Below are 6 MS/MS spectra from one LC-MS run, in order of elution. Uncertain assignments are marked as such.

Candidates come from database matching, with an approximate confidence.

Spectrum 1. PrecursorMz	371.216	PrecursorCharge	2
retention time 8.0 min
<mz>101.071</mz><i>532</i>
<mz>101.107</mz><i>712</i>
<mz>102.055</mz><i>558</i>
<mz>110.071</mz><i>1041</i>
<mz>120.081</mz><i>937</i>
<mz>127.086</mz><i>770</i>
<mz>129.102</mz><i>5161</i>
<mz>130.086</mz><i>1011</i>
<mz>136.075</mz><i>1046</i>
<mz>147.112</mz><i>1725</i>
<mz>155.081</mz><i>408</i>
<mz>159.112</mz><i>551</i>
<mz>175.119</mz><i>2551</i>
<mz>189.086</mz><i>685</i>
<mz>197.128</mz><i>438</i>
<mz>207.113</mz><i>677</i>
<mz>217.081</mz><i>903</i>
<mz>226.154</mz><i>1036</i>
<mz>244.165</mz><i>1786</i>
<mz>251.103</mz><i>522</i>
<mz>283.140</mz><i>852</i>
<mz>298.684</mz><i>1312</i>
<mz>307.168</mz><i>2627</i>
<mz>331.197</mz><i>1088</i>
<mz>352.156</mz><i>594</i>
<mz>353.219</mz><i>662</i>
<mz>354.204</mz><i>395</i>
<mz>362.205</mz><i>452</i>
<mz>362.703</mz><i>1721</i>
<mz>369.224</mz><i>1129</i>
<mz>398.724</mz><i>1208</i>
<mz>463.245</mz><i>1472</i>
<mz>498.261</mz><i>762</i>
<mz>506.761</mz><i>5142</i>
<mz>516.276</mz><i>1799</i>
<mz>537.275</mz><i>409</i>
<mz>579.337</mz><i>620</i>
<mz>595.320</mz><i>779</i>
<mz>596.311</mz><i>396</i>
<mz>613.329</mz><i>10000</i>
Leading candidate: KPGQSPK - 0.50
Matched peaks:
<mz>101.071</mz><i>532</i> (immonium Q)
<mz>101.107</mz><i>712</i> (a1+)
<mz>102.055</mz><i>558</i> (unknown)
<mz>110.071</mz><i>1041</i> (unknown)
<mz>120.081</mz><i>937</i> (unknown)
<mz>127.086</mz><i>770</i> (int PG-CO)
<mz>129.102</mz><i>5161</i> (y1-H2O+)
<mz>130.086</mz><i>1011</i> (y1-NH3+)
<mz>136.075</mz><i>1046</i> (unknown)
<mz>147.112</mz><i>1725</i> (y1+)
<mz>155.081</mz><i>408</i> (int PG)
<mz>159.112</mz><i>551</i> (unknown)
<mz>175.119</mz><i>2551</i> (unknown)
<mz>189.086</mz><i>685</i> (unknown)
<mz>197.128</mz><i>438</i> (unknown)
<mz>207.113</mz><i>677</i> (unknown)
<mz>217.081</mz><i>903</i> (unknown)
<mz>226.154</mz><i>1036</i> (b2+)
<mz>244.165</mz><i>1786</i> (y2+)
<mz>251.103</mz><i>522</i> (unknown)
<mz>283.140</mz><i>852</i> (int PGQ)
<mz>298.684</mz><i>1312</i> (unknown)
<mz>307.168</mz><i>2627</i> (y6++)
<mz>331.197</mz><i>1088</i> (y3+)
<mz>352.156</mz><i>594</i> (unknown)
<mz>353.219</mz><i>662</i> (unknown)
<mz>354.204</mz><i>395</i> (unknown)
<mz>362.205</mz><i>452</i> (unknown)
<mz>362.703</mz><i>1721</i> (precursor-NH3++)
<mz>369.224</mz><i>1129</i> (unknown)
<mz>398.724</mz><i>1208</i> (unknown)
<mz>463.245</mz><i>1472</i> (unknown)
<mz>498.261</mz><i>762</i> (b5+)
<mz>506.761</mz><i>5142</i> (unknown)
<mz>516.276</mz><i>1799</i> (y5+)
<mz>537.275</mz><i>409</i> (unknown)
<mz>579.337</mz><i>620</i> (unknown)
<mz>595.320</mz><i>779</i> (b6+)
<mz>596.311</mz><i>396</i> (unknown)
<mz>613.329</mz><i>10000</i> (y6+)

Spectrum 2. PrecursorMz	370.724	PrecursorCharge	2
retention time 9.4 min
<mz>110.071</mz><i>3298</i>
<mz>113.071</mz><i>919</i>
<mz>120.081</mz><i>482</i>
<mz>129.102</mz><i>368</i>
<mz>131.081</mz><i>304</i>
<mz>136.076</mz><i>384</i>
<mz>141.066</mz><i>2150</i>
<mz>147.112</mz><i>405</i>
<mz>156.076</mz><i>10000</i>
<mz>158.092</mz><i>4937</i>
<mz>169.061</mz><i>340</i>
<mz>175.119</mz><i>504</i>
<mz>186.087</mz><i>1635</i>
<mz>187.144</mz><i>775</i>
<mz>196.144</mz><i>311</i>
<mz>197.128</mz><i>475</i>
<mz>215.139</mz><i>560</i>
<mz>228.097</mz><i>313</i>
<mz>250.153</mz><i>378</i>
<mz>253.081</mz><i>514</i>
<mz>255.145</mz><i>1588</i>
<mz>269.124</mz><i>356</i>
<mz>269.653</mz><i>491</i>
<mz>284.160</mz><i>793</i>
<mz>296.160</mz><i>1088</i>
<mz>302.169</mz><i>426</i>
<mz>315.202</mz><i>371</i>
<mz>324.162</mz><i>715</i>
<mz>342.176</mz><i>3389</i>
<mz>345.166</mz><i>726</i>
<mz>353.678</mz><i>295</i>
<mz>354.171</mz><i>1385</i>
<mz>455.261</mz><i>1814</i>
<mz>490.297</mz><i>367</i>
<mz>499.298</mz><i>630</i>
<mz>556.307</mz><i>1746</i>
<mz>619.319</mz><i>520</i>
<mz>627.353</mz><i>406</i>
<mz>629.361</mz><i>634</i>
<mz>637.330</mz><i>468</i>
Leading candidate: no peptide assigned

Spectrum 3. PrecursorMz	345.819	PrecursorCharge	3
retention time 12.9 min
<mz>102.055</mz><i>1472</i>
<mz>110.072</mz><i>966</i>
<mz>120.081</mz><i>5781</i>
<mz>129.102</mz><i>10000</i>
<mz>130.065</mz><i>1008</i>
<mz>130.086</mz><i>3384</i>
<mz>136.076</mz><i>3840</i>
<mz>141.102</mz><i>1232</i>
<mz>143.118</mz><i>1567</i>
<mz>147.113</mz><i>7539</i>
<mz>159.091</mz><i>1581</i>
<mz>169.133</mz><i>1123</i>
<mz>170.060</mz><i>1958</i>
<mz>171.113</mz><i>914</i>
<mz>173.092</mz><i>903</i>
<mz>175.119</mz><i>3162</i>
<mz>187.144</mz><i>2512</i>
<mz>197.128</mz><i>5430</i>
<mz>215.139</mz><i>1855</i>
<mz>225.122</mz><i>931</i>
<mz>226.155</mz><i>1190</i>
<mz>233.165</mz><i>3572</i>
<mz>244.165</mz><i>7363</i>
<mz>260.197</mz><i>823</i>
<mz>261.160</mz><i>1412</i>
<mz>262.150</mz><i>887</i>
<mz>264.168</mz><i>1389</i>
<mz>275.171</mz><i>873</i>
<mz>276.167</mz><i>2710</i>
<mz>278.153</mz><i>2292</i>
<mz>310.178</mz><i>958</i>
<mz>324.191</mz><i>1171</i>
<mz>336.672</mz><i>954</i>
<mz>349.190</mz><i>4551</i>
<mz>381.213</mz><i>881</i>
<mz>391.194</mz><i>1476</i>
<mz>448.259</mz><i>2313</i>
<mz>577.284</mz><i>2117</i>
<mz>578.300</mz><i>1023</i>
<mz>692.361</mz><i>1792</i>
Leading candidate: no reliable match

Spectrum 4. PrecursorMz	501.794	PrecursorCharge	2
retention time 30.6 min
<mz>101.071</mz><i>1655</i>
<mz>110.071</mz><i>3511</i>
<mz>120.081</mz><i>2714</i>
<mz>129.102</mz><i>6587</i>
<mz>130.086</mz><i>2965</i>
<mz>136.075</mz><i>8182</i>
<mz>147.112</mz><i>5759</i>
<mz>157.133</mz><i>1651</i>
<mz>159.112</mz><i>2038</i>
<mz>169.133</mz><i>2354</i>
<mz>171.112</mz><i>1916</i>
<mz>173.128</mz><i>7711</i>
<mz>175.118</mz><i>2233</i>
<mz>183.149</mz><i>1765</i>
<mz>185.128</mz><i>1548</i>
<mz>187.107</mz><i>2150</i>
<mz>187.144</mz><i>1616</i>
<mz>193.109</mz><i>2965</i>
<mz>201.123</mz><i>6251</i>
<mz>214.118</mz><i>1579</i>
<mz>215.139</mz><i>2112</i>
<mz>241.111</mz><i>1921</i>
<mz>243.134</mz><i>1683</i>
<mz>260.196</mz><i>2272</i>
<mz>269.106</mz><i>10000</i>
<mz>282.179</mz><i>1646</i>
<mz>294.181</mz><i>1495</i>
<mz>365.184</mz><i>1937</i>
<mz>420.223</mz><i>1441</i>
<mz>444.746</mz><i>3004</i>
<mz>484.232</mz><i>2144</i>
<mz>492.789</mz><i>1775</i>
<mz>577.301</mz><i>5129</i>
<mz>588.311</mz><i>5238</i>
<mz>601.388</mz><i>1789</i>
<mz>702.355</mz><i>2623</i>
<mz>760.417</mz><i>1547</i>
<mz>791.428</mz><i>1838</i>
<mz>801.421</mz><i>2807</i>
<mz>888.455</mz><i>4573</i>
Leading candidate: QSSVDLILK - 0.65 / ISDINSLLK - 0.05
More than one sequence is compatible with the scan.
Matched peaks under the best match:
<mz>101.071</mz><i>1655</i> (a1+)
<mz>110.071</mz><i>3511</i> (unknown)
<mz>120.081</mz><i>2714</i> (unknown)
<mz>129.102</mz><i>6587</i> (y1-H2O+)
<mz>130.086</mz><i>2965</i> (y1-NH3+)
<mz>136.075</mz><i>8182</i> (unknown)
<mz>147.112</mz><i>5759</i> (y1+)
<mz>157.133</mz><i>1651</i> (unknown)
<mz>159.112</mz><i>2038</i> (unknown)
<mz>169.133</mz><i>2354</i> (unknown)
<mz>171.112</mz><i>1916</i> (unknown)
<mz>173.128</mz><i>7711</i> (unknown)
<mz>175.118</mz><i>2233</i> (unknown)
<mz>183.149</mz><i>1765</i> (unknown)
<mz>185.128</mz><i>1548</i> (unknown)
<mz>187.107</mz><i>2150</i> (unknown)
<mz>187.144</mz><i>1616</i> (unknown)
<mz>193.109</mz><i>2965</i> (unknown)
<mz>201.123</mz><i>6251</i> (unknown)
<mz>214.118</mz><i>1579</i> (unknown)
<mz>215.139</mz><i>2112</i> (unknown)
<mz>241.111</mz><i>1921</i> (unknown)
<mz>243.134</mz><i>1683</i> (unknown)
<mz>260.196</mz><i>2272</i> (y2+)
<mz>269.106</mz><i>10000</i> (unknown)
<mz>282.179</mz><i>1646</i> (unknown)
<mz>294.181</mz><i>1495</i> (unknown)
<mz>365.184</mz><i>1937</i> (unknown)
<mz>420.223</mz><i>1441</i> (unknown)
<mz>444.746</mz><i>3004</i> (unknown)
<mz>484.232</mz><i>2144</i> (unknown)
<mz>492.789</mz><i>1775</i> (precursor-H2O++)
<mz>577.301</mz><i>5129</i> (unknown)
<mz>588.311</mz><i>5238</i> (unknown)
<mz>601.388</mz><i>1789</i> (y5+)
<mz>702.355</mz><i>2623</i> (unknown)
<mz>760.417</mz><i>1547</i> (unknown)
<mz>791.428</mz><i>1838</i> (unknown)
<mz>801.421</mz><i>2807</i> (unknown)
<mz>888.455</mz><i>4573</i> (unknown)

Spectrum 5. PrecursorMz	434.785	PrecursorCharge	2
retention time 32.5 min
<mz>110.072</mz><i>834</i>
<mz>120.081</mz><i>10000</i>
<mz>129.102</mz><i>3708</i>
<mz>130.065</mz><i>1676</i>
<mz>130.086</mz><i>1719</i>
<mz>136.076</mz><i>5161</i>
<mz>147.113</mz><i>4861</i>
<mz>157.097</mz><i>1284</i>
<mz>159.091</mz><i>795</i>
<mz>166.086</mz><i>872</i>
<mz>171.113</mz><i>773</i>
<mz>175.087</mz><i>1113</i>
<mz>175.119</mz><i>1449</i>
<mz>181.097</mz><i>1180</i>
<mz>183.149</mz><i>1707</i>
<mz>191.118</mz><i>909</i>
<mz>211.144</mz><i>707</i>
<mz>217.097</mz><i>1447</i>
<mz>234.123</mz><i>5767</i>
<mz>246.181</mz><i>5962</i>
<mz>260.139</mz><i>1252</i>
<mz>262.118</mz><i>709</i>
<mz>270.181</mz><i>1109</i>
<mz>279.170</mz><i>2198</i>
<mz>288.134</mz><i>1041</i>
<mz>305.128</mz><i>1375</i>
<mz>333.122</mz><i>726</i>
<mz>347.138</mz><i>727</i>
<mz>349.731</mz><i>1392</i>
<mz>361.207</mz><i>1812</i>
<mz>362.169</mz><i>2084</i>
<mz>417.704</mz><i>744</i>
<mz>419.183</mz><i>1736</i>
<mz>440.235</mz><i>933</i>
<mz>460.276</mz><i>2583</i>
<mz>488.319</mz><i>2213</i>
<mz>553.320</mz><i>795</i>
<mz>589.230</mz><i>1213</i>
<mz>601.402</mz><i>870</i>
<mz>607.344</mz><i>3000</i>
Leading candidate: LGPIVTLR - 0.70 / LGPIISLR - 0.05
More than one sequence is compatible with the scan.
Matched peaks under the best match:
<mz>110.072</mz><i>834</i> (unknown)
<mz>120.081</mz><i>10000</i> (unknown)
<mz>129.102</mz><i>3708</i> (unknown)
<mz>130.065</mz><i>1676</i> (unknown)
<mz>130.086</mz><i>1719</i> (unknown)
<mz>136.076</mz><i>5161</i> (unknown)
<mz>147.113</mz><i>4861</i> (unknown)
<mz>157.097</mz><i>1284</i> (unknown)
<mz>159.091</mz><i>795</i> (unknown)
<mz>166.086</mz><i>872</i> (unknown)
<mz>171.113</mz><i>773</i> (b2+)
<mz>175.087</mz><i>1113</i> (unknown)
<mz>175.119</mz><i>1449</i> (y1+)
<mz>181.097</mz><i>1180</i> (unknown)
<mz>183.149</mz><i>1707</i> (unknown)
<mz>191.118</mz><i>909</i> (unknown)
<mz>211.144</mz><i>707</i> (unknown)
<mz>217.097</mz><i>1447</i> (unknown)
<mz>234.123</mz><i>5767</i> (unknown)
<mz>246.181</mz><i>5962</i> (unknown)
<mz>260.139</mz><i>1252</i> (unknown)
<mz>262.118</mz><i>709</i> (unknown)
<mz>270.181</mz><i>1109</i> (unknown)
<mz>279.170</mz><i>2198</i> (unknown)
<mz>288.134</mz><i>1041</i> (unknown)
<mz>305.128</mz><i>1375</i> (unknown)
<mz>333.122</mz><i>726</i> (unknown)
<mz>347.138</mz><i>727</i> (unknown)
<mz>349.731</mz><i>1392</i> (y6++)
<mz>361.207</mz><i>1812</i> (unknown)
<mz>362.169</mz><i>2084</i> (unknown)
<mz>417.704</mz><i>744</i> (unknown)
<mz>419.183</mz><i>1736</i> (unknown)
<mz>440.235</mz><i>933</i> (unknown)
<mz>460.276</mz><i>2583</i> (unknown)
<mz>488.319</mz><i>2213</i> (y4+)
<mz>553.320</mz><i>795</i> (unknown)
<mz>589.230</mz><i>1213</i> (unknown)
<mz>601.402</mz><i>870</i> (y5+)
<mz>607.344</mz><i>3000</i> (unknown)

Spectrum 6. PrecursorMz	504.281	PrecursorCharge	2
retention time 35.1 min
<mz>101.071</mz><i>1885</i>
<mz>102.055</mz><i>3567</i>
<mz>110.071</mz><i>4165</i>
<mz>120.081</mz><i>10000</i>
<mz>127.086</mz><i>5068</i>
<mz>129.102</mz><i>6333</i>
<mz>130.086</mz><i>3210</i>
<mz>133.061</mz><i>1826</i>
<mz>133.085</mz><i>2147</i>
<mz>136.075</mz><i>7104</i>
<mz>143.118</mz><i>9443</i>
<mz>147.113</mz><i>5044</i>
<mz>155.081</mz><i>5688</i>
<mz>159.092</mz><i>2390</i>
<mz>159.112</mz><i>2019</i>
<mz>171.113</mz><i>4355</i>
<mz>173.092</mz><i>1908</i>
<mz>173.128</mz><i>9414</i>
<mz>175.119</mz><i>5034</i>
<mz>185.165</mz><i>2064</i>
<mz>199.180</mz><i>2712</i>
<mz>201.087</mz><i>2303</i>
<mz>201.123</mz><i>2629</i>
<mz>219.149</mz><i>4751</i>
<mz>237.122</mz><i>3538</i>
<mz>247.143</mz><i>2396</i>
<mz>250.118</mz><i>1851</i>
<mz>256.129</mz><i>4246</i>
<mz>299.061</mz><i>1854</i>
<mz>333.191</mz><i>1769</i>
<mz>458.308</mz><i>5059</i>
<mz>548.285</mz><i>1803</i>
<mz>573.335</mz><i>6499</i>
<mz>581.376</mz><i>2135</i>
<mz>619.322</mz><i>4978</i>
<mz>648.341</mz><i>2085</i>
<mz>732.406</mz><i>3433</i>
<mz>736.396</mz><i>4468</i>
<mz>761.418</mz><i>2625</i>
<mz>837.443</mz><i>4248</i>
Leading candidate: GLTYDGLLR - 0.90
Matched peaks:
<mz>101.071</mz><i>1885</i> (unknown)
<mz>102.055</mz><i>3567</i> (unknown)
<mz>110.071</mz><i>4165</i> (unknown)
<mz>120.081</mz><i>10000</i> (unknown)
<mz>127.086</mz><i>5068</i> (unknown)
<mz>129.102</mz><i>6333</i> (unknown)
<mz>130.086</mz><i>3210</i> (unknown)
<mz>133.061</mz><i>1826</i> (unknown)
<mz>133.085</mz><i>2147</i> (unknown)
<mz>136.075</mz><i>7104</i> (immonium Y)
<mz>143.118</mz><i>9443</i> (a2+)
<mz>147.113</mz><i>5044</i> (unknown)
<mz>155.081</mz><i>5688</i> (unknown)
<mz>159.092</mz><i>2390</i> (unknown)
<mz>159.112</mz><i>2019</i> (unknown)
<mz>171.113</mz><i>4355</i> (b2+)
<mz>173.092</mz><i>1908</i> (unknown)
<mz>173.128</mz><i>9414</i> (unknown)
<mz>175.119</mz><i>5034</i> (y1+)
<mz>185.165</mz><i>2064</i> (unknown)
<mz>199.180</mz><i>2712</i> (unknown)
<mz>201.087</mz><i>2303</i> (unknown)
<mz>201.123</mz><i>2629</i> (unknown)
<mz>219.149</mz><i>4751</i> (unknown)
<mz>237.122</mz><i>3538</i> (unknown)
<mz>247.143</mz><i>2396</i> (unknown)
<mz>250.118</mz><i>1851</i> (unknown)
<mz>256.129</mz><i>4246</i> (unknown)
<mz>299.061</mz><i>1854</i> (unknown)
<mz>333.191</mz><i>1769</i> (unknown)
<mz>458.308</mz><i>5059</i> (y4+)
<mz>548.285</mz><i>1803</i> (unknown)
<mz>573.335</mz><i>6499</i> (y5+)
<mz>581.376</mz><i>2135</i> (unknown)
<mz>619.322</mz><i>4978</i> (unknown)
<mz>648.341</mz><i>2085</i> (unknown)
<mz>732.406</mz><i>3433</i> (unknown)
<mz>736.396</mz><i>4468</i> (y6+)
<mz>761.418</mz><i>2625</i> (unknown)
<mz>837.443</mz><i>4248</i> (y7+)

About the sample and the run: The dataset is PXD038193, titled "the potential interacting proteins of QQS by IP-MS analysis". Species: Arabidopsis thaliana. Conditions of this sample: material: anthers; time: flower stage 12-15; genotype: wild type; extract: anti-FLAG immunoprecipitation. The digesting enzyme was trypsin. The measurements used LTQ as the mass spectrometer and HCD for fragmentation.